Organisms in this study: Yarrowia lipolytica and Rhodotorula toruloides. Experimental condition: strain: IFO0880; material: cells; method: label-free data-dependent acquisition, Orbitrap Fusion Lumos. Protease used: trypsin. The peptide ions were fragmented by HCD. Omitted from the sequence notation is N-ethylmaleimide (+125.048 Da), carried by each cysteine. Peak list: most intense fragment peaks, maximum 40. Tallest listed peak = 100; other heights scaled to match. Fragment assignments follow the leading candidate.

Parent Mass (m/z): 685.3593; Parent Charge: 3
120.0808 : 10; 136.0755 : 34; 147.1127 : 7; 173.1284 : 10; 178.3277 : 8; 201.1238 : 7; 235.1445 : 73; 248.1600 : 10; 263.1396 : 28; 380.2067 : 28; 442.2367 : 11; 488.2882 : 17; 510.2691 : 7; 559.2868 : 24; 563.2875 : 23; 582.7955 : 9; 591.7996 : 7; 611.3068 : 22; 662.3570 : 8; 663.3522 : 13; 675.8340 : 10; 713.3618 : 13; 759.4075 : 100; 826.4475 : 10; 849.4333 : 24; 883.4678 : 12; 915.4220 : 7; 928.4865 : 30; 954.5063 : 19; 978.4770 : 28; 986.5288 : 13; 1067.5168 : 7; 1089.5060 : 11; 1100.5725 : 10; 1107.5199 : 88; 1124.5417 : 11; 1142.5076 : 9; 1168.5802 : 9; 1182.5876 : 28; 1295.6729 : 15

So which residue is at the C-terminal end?
Lysine, i.e. K.

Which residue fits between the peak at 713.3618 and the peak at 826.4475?
Here the gap is 113.0857, a match for leucine or isoleucine (L/I) with its residue mass of 113.0841.

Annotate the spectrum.
y7 759.4075, b13 1182.5876, y7(2+) 380.2067, b5 559.2868, b12(2+) 563.2875, b10 954.5063, y4 488.2882, b14 1295.6729, y10 986.5288, b7 713.3618, b9 883.4678, b9(2+) 442.2367, F immonium 120.0808, y11 1100.5725, b8 826.4475, b13-18(2+) 582.7955, y6 662.3570, y1 147.1127, b13(2+) 591.7996, internal-PGLGAN 510.2691

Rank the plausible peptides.
RETTAPGLGANGGIPSSPPFK
Certainty: 0.99

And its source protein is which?
FGENESH: predicted gene_8.231 protein (FGENESH: predicted gene_8.231, A0A0K3CJ44, Rhodotorula toruloides), residues 1235 to 1255 (shared; other genes: 2).